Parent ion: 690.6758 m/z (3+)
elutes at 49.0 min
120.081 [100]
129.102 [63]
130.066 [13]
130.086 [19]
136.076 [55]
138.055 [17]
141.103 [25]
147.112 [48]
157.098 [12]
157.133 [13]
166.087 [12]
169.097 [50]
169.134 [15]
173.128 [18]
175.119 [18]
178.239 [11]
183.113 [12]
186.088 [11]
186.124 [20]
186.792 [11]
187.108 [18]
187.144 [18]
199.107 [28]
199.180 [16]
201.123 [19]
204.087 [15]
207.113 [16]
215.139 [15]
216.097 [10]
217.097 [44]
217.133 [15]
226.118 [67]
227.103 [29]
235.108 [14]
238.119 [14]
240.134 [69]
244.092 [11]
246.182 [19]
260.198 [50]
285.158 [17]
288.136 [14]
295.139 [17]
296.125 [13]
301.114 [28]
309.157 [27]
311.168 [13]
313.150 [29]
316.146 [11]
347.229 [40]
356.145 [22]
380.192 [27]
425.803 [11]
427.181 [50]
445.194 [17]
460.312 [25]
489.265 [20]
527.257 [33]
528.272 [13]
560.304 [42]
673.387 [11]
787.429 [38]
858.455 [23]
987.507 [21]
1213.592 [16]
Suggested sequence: FSAPAAPQSPEEANLANDLK 0.99
Modified residues: none
Calculated monoisotopic mass: 2069.0065 Da
Precursor mass error: -0.5 ppm
Bond coverage: 9 of 19
Neutral mass: 2069.006 Da
Order not shown by the fragments: F1-S2, A3-S9, P10-E11, E12-A13, N17-D18
Explained peaks:
y1 +K 147.112
y2 +L 260.198
y4 +ND 489.265
y5 +A 560.304
y6 +L 673.387
y7 +N 787.429
y9 +EA 987.507
y11 +PE 1213.592
b2 +FS 235.108
y1-H2O 129.102
y1-NH3 130.086
b2-H2O 217.097
b3-H2O 288.136
b6-H2O 527.257
a2 207.113
internal APA 240.134
internal PQS-H2O 295.139
internal AND 301.114
internal PQS 313.150
internal PEE 356.145
internal PEEA 427.181
immonium F 120.081

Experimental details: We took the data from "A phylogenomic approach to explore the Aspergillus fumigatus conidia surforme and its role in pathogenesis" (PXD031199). The sample: material: conidial surface peptides (trypsin shaving); medium: potato dextrose agar. Enzymatic digestion was performed using trypsin. Acquisition instrument: Q Exactive HF.